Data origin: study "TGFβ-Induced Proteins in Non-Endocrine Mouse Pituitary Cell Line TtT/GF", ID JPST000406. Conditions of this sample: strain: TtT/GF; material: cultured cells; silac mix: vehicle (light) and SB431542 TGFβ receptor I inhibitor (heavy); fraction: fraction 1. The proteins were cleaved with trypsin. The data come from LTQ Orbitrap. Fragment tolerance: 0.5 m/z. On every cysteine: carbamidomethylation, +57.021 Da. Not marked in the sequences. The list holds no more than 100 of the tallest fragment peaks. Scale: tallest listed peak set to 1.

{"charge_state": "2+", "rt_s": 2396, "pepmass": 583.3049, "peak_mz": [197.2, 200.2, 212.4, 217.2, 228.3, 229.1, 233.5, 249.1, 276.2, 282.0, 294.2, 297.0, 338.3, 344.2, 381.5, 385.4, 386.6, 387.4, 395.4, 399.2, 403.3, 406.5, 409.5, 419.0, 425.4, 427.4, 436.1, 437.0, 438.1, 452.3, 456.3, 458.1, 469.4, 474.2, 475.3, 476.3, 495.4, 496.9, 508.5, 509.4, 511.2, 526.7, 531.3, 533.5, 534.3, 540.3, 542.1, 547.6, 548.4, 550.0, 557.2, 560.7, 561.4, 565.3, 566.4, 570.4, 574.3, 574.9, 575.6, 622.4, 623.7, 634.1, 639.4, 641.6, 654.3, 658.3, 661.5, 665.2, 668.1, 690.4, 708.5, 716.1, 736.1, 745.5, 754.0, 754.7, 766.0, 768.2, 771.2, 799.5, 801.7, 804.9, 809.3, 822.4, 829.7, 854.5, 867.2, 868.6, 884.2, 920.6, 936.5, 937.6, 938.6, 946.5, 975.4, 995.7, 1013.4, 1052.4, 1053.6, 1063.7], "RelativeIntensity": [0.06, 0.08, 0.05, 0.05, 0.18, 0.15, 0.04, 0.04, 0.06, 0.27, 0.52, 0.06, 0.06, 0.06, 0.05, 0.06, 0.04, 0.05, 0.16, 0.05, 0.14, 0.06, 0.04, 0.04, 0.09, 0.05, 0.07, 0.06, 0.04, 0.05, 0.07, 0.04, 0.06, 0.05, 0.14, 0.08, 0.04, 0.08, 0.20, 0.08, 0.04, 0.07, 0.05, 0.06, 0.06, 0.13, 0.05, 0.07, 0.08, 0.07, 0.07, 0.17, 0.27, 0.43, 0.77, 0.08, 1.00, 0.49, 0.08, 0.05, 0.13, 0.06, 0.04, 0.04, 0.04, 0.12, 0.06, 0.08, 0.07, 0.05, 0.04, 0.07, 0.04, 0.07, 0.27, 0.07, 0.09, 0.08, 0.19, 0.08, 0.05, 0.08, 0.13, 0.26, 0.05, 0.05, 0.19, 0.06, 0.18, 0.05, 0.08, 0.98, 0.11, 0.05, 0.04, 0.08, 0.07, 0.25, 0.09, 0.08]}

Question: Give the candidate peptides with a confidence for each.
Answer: LDDNEALIEK(+6.02) (firm)

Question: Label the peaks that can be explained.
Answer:
229.1  b2
282.0  y2
344.2  b3
395.4  y3
458.1  b4
508.5  y4
509.4  y4+i
574.3  precursor-H2O^2
658.3  b6
690.4  y6-H2O
771.2  b7
822.4  y7
867.2  b8-NH3
884.2  b8
937.6  y8
938.6  y8+i
1013.4  b9
1052.4  y9

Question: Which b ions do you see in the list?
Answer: b2, b3, b4, b6, b7, b8 and b9.

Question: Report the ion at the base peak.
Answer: The signal at m/z 574.3 is annotated precursor-H2O^2: the whole peptide after loss of water.

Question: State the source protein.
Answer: Signal recognition particle subunit SRP54 (Srp54, P14576), residues 312 to 321.

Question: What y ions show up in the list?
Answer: y2, y3, y4, y7, y8 and y9.